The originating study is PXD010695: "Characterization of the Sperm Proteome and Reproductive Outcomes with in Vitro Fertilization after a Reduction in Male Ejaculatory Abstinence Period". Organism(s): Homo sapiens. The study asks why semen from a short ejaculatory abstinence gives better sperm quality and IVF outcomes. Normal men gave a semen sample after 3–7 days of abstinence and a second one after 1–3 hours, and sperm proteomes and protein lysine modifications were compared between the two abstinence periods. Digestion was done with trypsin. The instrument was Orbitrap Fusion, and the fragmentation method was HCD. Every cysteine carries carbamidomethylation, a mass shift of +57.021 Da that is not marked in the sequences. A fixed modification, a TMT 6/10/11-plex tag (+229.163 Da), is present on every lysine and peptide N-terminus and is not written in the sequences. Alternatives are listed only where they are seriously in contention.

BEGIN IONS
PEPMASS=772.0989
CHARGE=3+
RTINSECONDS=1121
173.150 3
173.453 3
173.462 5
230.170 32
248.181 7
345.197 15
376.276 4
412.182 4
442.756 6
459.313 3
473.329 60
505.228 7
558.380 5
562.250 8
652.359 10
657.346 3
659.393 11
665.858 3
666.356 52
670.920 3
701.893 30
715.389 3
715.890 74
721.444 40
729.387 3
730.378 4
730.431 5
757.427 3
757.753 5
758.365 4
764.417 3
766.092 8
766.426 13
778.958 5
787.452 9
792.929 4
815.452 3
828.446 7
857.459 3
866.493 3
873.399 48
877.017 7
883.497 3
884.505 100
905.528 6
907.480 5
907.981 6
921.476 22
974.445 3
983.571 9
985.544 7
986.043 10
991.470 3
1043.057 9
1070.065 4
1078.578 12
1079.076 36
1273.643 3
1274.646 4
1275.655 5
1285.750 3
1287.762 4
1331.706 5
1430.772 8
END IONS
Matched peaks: 884.505 [y(7)], 715.890 [b(9)^2], 473.329 [y(2)], 666.356 [b(8)^2], 873.399 [b(6)], 721.444 [y(10)^2], 230.170 [intact tag], 921.476 [b(14)^2], 345.197 [b(1)], 766.426 [p-NH3^3], 659.393 [y(4)], 986.043 [y(15)^2 iso1], 983.571 [y(8)], 787.452 [y(6)], 1430.772 [b(9)], 766.092 [p-H2O^3], 562.250 [b(3)], 505.228 [b(2)], 985.544 [y(15)^2], 877.017 [y(13)^2], 828.446 [b(12)^2], 442.756 [y(7)^2], 905.528 [y(14)^2], 778.958 [y(11)^2], 730.431 [y(5)], 1331.706 [b(8)], 558.380 [internal-TKV], 792.929 [b(11)^2], 758.365 [b(5)], 730.378 [a(5)], 376.276 [y(1)], 412.182 [internal-PGAGE], 459.313 [internal-TK], 866.493 [y(7)-H2O], 974.445 [b(7)], 670.920 [y(9)^2], 764.417 [b(10)^2], 657.346 [b(8)-H2O^2]
Peptide candidates: {"DCGPVDTKVPGAGEPK": 0.99}
Mods: only the fixed ones
Elemental formula: C92[13C]12H171N22[15N]3O31S
Explained intensity: 78%
Species: Homo sapiens
Observed mass: 2313.275 Da
Residues whose order the peaks leave open: P4-V5, G13-E14